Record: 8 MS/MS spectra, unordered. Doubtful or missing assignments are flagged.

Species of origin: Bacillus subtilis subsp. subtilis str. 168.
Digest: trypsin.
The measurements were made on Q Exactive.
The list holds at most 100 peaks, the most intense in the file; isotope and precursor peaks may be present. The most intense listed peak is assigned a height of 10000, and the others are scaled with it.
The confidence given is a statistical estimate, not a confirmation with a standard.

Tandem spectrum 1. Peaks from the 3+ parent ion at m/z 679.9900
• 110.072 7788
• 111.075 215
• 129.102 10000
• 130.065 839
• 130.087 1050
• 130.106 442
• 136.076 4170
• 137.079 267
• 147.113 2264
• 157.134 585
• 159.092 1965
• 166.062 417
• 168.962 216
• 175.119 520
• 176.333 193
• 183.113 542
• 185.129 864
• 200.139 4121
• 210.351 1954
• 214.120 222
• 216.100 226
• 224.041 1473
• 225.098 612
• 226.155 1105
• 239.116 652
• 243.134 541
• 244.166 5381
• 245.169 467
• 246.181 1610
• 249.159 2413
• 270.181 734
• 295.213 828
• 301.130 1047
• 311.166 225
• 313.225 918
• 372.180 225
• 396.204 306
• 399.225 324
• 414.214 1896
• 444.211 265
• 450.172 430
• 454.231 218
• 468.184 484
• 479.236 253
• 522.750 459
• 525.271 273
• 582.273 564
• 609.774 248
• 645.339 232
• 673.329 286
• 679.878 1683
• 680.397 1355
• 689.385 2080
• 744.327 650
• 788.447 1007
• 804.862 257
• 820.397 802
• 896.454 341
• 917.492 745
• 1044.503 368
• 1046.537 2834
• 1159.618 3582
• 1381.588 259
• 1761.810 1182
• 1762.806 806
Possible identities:
- LYHTNDLHSHFENWPK: 99%
Modifications: none | Molecular formula: C94H128N26O26 | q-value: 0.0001 | Order not fixed by the main ion series: L1-Y2, T4-D6, L7-H8, E12-N13
Labelled peaks: 147.11 y1 | 244.17 y2 | 673.33 y5 | 820.40 y6 | 479.24 y7++ | 1044.50 y8 | 522.75 y8++ | 1761.81 y14 | 414.21 b3 | 744.33 b6 | 804.86 b13++ | 129.10 y1-H2O | 130.09 y1-NH3 | 226.16 y2-H2O | 582.27 y9-H2O++ | 396.20 b3-H2O | 249.16 a2 | 216.10 int TN | 225.10 int HS | 239.12 int HT | 301.13 int YH | 444.21 int TNDL | 468.18 int HTND | 110.07 Imm-H | 136.08 Imm-Y | 159.09 Imm-W | 111.08 Imm-H M+1 | 130.11 y1-H2O M+1 | 137.08 Imm-Y M+1 | 245.17 y2 M+1 | 1762.81 y14 M+1

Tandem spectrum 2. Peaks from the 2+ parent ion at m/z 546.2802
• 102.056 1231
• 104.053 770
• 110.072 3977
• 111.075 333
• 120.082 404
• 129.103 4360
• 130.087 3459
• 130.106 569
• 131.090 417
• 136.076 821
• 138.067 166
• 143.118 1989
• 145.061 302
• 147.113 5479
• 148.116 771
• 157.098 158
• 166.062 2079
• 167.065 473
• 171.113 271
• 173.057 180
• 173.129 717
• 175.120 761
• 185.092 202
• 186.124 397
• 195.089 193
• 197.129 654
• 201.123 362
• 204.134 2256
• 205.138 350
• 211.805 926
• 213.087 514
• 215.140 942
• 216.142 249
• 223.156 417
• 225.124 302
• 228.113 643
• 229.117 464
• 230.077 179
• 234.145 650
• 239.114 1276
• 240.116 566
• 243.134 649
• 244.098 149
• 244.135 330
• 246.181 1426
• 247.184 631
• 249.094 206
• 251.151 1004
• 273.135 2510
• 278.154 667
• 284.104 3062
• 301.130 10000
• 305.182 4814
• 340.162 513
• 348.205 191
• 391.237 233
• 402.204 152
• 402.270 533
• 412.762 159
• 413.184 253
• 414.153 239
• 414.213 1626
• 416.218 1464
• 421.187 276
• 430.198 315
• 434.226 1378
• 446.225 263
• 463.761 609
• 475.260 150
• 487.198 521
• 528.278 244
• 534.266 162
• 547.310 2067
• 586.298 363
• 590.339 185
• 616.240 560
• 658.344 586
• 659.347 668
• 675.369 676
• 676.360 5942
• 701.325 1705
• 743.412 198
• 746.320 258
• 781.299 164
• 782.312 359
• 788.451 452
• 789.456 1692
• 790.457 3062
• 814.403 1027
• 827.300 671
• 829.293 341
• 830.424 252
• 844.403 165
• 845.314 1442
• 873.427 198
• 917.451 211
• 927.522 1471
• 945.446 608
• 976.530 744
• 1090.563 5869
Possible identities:
- DGVRGTDLMK: 99%
Modifications: none | Molecular formula: C44H78N14O16S | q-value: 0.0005 | Order not fixed by the main ion series: V3-T6
Labelled peaks: 147.11 y1 | 278.15 y2 | 391.24 y3 | 976.53 y9 | 173.06 b2 | 586.30 b6 | 701.33 b7 | 814.40 b8 | 945.45 b9 | 129.10 y1-H2O | 130.09 y1-NH3 | 402.20 y7-NH3++ | 145.06 a2 | 917.45 a9 | 104.05 Imm-M | 130.11 y1-H2O M+1 | 131.09 y1-NH3 M+1 | 148.12 y1 M+1

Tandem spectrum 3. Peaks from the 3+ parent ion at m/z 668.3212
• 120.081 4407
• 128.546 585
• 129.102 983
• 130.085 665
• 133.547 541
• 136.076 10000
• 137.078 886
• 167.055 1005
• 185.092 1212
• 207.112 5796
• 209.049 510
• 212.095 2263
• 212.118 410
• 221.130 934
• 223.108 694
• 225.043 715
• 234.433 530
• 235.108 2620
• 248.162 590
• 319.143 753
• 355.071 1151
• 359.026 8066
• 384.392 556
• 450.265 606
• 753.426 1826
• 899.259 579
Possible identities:
- AYTTFGNSGSYTPSHAITK: 60%
- none of these: 40%
Labelled peaks: 248.16 y2 | 753.43 y7 | 235.11 b2 | 129.10 y1-H2O | 130.09 y1-NH3 | 207.11 a2 | 185.09 int PS | 319.14 int FGN | 120.08 Imm-F | 136.08 Imm-Y | 137.08 Imm-Y M+1

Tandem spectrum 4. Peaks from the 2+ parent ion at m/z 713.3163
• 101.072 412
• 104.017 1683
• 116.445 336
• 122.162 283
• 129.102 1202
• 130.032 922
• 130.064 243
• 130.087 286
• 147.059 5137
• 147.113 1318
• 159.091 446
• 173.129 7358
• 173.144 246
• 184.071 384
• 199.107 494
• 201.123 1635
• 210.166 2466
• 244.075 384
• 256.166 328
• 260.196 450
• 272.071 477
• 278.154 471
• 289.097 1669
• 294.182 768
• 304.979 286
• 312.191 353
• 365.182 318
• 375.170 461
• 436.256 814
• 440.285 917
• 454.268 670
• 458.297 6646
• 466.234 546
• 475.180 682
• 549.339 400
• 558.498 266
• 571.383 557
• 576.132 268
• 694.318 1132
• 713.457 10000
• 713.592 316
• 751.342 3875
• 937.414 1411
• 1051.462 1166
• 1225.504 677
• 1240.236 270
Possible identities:
- TVC[+71.0371]NWGGGNTSMK: 90%
Labelled peaks: 147.11 y1 | 278.15 y2 | 365.18 y3 | 466.23 y4 | 694.32 y7 | 751.34 y8 | 937.41 y9 | 1051.46 y10 | 1225.50 y11 | 201.12 b2 | 375.17 b3 | 129.10 y1-H2O | 130.09 y1-NH3 | 173.13 a2 | 289.10 int C[+71.0371]N | 159.09 Imm-W

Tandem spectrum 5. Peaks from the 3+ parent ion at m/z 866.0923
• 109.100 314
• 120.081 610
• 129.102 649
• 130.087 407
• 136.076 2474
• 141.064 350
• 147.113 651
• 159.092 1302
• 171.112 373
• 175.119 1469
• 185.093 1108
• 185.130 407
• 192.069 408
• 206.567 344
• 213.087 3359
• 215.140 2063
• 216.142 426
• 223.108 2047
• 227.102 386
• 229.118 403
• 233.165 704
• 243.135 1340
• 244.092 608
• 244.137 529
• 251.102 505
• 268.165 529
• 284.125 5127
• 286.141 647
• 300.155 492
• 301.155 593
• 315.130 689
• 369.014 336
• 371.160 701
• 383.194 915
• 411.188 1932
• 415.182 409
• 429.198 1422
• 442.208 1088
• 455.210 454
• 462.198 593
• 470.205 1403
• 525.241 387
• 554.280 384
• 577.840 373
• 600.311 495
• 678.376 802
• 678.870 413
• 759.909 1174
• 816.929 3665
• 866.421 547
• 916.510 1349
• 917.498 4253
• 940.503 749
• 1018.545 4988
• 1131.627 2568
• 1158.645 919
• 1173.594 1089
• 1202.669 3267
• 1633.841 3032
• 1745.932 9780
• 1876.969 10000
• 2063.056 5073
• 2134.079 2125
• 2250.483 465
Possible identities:
- YSPDAWMLNYSNPAAIVAEATRR: 90%
Modifications: none | Molecular formula: C115H174N32O35S | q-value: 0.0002 | Order not fixed by the main ion series: Y1-S2, P3-D4, S11-N12, P13-R22
Labelled peaks: 175.12 y1 | 577.84 y11++ | 678.38 y13++ | 759.91 y14++ | 816.93 y15++ | 1745.93 y16 | 1876.97 y17 | 2063.06 y18 | 2134.08 y19 | 1173.59 y21++ | 251.10 b2 | 223.11 a2 | 171.11 int VA | 185.09 int SP | 185.13 int AI | 213.09 int PD | 284.13 int PDA | 300.16 int VAE | 371.16 int SPDA | 462.20 int YSNP | 470.21 int PDAW | 136.08 Imm-Y | 159.09 Imm-W

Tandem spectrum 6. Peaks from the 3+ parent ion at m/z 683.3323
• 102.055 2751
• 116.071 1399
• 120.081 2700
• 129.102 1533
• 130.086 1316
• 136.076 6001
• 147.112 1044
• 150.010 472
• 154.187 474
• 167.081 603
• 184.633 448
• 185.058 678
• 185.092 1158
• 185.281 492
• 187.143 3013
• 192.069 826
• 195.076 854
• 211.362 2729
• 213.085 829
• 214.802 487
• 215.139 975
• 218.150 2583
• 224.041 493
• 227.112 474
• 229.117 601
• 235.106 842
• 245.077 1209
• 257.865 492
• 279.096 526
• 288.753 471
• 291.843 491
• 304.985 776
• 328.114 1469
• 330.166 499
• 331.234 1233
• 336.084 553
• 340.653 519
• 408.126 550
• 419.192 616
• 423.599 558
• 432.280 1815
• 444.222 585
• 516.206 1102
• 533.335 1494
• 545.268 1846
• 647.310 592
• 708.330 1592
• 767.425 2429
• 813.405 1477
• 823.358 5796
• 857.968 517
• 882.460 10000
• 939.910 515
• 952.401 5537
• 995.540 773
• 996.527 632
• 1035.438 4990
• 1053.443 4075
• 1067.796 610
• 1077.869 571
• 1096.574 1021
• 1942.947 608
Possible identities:
- SREATYDETIDSFTTIAK: 99%
Modifications: none | Molecular formula: C88H138N22O34 | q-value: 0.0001 | Order not fixed by the main ion series: S1-A4, S12-F13
Labelled peaks: 147.11 y1 | 218.15 y2 | 331.23 y3 | 432.28 y4 | 533.34 y5 | 767.43 y7 | 882.46 y8 | 995.54 y9 | 1096.57 y10 | 444.22 b4 | 545.27 b5 | 708.33 b6 | 823.36 b7 | 952.40 b8 | 1053.44 b9 | 129.10 y1-H2O | 130.09 y1-NH3 | 1942.95 y17-H2O | 227.11 b2-NH3 | 1035.44 b9-H2O | 187.14 int TI-CO | 215.14 int TI | 229.12 int ID | 235.11 int SF | 245.08 int DE | 279.10 int YD | 330.17 int TID | 102.06 Imm-E | 120.08 Imm-F | 136.08 Imm-Y

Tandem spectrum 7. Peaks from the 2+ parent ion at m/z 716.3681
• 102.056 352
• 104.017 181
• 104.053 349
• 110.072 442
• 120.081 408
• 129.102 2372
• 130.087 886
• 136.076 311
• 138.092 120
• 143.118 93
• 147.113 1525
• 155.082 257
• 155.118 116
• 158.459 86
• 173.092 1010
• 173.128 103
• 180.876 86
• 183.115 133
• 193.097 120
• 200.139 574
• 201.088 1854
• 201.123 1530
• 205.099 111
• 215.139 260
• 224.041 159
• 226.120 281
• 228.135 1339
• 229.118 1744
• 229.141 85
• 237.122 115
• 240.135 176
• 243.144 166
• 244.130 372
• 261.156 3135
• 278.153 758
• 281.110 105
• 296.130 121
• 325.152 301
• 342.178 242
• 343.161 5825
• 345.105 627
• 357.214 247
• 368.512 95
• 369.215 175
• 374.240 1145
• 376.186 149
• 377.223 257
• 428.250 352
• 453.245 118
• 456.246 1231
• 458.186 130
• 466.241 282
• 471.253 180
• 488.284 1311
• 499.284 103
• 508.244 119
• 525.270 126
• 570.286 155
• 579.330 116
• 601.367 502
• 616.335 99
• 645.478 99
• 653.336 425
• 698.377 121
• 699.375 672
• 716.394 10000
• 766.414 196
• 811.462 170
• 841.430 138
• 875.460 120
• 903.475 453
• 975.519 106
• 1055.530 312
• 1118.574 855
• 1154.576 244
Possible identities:
- AEIGSAHLFEVMK: 99%
Modifications: none | Molecular formula: C64H102N16O19S | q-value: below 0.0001 | Order not fixed by the main ion series: A1-E2, G4-A6, F9-E10
Labelled peaks: 147.11 y1 | 278.15 y2 | 377.22 y3 | 653.34 y5 | 766.41 y6 | 903.48 y7 | 1118.57 y10 | 616.34 y11++ | 201.09 b2 | 1055.53 b10 | 1154.58 b11 | 129.10 y1-H2O | 130.09 y1-NH3 | 173.09 a2 | 376.19 int FEV | 102.06 Imm-E | 104.05 Imm-M | 110.07 Imm-H | 120.08 Imm-F

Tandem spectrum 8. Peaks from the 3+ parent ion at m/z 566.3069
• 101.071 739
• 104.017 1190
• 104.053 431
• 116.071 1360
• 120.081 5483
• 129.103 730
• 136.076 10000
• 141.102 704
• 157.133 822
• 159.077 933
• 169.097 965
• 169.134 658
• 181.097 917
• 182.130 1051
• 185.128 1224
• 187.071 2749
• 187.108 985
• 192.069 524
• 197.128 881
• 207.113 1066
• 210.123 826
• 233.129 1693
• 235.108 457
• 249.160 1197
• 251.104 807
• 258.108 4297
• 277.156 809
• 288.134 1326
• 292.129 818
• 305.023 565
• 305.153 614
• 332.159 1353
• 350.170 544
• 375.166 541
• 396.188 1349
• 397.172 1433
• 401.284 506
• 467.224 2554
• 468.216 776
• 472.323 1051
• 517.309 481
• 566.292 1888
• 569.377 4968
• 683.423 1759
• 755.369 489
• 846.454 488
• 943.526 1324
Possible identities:
- VSYLYQPYNPAILR: 99%
Modifications: none | Molecular formula: C81H121N19O21 | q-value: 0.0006 | Order not fixed by the main ion series: V1-S2, L4-Q6, P7-Y8, I12-R14
Labelled peaks: 401.28 y3 | 472.32 y4 | 569.38 y5 | 683.42 y6 | 943.53 y8 | 187.11 b2 | 350.17 b3 | 169.10 b2-H2O | 332.16 b3-H2O | 375.17 int PYN | 101.07 Imm-Q | 136.08 Imm-Y